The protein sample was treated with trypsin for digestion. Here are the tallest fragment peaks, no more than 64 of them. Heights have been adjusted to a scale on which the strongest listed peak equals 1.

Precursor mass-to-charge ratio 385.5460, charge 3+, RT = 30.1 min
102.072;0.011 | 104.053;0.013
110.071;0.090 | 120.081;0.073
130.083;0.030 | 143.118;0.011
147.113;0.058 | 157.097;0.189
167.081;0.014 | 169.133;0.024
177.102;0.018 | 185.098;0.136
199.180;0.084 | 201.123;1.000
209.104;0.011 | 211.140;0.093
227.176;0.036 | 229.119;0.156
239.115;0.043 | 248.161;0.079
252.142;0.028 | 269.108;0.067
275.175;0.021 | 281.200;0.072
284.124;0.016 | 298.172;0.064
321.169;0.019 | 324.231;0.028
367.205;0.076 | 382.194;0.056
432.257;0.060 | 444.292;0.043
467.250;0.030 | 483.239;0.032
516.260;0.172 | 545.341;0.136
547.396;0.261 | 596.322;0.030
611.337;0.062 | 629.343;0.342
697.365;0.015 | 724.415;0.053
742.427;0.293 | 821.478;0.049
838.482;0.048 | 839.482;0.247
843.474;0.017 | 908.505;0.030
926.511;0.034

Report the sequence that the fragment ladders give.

The 3+ precursor ion, m/z 385.5460, has neutral mass 1153.616 Da.

From a start of water plus a proton (19.018), the y ions read from the C-terminal end:
y1 147.113: +128.095 = K
y2 248.161: +101.048 = T
y4 516.260: +268.099 = maybe H + M; order not shown
y5 629.343: +113.083 = L/I
y6 742.427: +113.084 = L/I
y7 839.482: +97.055 = P
y8 926.511: +87.029 = S
Mass difference, last y ion to MH+: 228.11 = maybe D + L/I, or E + V, or M + P; order not shown

That gives <gap 228.11>SPLL<gap 268.099>TK; these steps do not settle the rest. Each L may be isoleucine.

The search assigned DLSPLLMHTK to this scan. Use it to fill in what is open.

The gap of 228.11 is DL, calculated 228.111.
The gap of 268.099 is MH, calculated 268.099.
The peptide's calculated mass is 1153.617 Da.

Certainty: 99%
Interpreted peaks: 104.053 (M immonium), 110.071 (H immonium), 147.113 (y(1)), 199.180 (internal LL-CO), 201.123 (a(2)), 227.176 (internal LL), 229.119 (b(2)), 239.115 (internal HT), 248.161 (y(2)), 269.108 (internal MH), 367.205 (y(3)-H2O), 382.194 (internal LMH), 483.239 (internal LMHT), 516.260 (y(4)), 611.337 (y(5)-H2O), 629.343 (y(5)), 724.415 (y(6)-H2O), 742.427 (y(6)), 821.478 (y(7)-H2O), 839.482 (y(7)), 908.505 (y(8)-H2O), 926.511 (y(8))